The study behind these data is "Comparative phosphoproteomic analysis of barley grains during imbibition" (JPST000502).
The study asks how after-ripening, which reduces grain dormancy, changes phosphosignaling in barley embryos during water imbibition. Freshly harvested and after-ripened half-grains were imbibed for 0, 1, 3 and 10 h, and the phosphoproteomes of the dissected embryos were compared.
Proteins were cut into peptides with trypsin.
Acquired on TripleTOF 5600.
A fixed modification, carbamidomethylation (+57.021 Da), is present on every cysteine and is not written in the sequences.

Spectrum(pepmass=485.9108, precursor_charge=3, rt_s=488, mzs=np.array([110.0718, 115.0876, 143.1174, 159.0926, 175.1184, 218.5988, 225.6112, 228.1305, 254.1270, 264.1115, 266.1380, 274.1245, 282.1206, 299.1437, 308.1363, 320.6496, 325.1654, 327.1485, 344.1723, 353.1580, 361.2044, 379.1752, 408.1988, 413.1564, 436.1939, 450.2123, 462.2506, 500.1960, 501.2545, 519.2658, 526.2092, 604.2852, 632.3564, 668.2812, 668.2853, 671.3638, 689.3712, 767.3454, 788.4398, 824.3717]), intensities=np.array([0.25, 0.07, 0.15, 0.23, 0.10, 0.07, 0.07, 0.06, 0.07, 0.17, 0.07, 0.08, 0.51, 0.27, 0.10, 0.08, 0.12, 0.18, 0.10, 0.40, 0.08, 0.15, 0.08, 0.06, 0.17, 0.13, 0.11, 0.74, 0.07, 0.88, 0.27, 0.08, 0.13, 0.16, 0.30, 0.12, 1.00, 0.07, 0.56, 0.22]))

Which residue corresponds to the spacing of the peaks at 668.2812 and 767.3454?
Gap 99.0642: valine (V), residue mass 99.0684.

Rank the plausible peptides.
SGHAM(ox)PAVGLGTWR
Estimated confidence: 99%

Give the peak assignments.
| m/z | ion |
|---|---|
| 110.0718 | imm(H) |
| 159.0926 | imm(W) |
| 175.1184 | y1 |
| 254.1270 | a3 |
| 264.1115 | b3-H2O |
| 282.1206 | b3 |
| 344.1723 | y2-NH3 |
| 353.1580 | b4 |
| 361.2044 | y2 |
| 436.1939 | b5-CH4SO |
| 462.2506 | y3 |
| 500.1960 | b5 |
| 501.2545 | y4-H2O |
| 519.2658 | y4 |
| 604.2852 | b7-CH4SO |
| 632.3564 | y5 |
| 668.2812 | b7 |
| 671.3638 | y6-H2O |
| 689.3712 | y6 |
| 767.3454 | b8 |
| 788.4398 | y7 |
| 824.3717 | b9 |

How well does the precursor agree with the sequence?
Referenced to the computed m/z of 485.9102, the error is +1.2 ppm.